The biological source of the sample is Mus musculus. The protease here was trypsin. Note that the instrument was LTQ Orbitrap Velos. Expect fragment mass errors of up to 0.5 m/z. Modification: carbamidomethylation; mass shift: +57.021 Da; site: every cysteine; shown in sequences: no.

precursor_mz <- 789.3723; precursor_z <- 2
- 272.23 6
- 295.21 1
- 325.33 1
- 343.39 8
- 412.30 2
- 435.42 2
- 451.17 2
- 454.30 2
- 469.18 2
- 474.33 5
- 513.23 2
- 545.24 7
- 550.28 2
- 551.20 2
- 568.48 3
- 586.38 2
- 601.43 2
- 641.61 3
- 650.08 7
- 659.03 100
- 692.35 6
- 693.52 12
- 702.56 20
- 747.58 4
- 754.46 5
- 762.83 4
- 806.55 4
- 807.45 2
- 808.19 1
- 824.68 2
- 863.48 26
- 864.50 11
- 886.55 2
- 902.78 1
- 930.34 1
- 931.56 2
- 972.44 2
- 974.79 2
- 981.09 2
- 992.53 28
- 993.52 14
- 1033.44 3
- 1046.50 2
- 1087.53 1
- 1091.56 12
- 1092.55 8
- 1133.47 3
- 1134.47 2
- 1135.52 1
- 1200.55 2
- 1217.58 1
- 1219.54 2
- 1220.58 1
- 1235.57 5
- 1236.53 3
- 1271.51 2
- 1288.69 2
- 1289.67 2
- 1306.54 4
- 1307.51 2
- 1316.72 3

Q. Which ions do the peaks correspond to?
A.
272.23 y_2
343.39 y_3
474.33 y_4
545.24 y_5
692.35 y_6
806.55 y_7
863.48 y_8
992.53 y_9
1091.56 y_10
1316.72 y_12
659.03 y_12^2
702.56 y_13^2
586.38 b_6
1033.44 b_10
1235.57 b_12
1306.54 b_13
693.52 y_13-H2O^2
754.46 b_8-H2O
807.45 y_7 iso1
864.50 y_8 iso1
993.52 y_9 iso1
1092.55 y_10 iso1
1236.53 b_12 iso1
1307.51 b_13 iso1

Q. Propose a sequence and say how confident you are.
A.
- SSSPQVEGNFAMAPR, 99%

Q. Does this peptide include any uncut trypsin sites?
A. Zero.

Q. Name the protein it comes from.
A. Protein angel homolog 1 (Angel1, Q8VCU0), residues 36 to 50.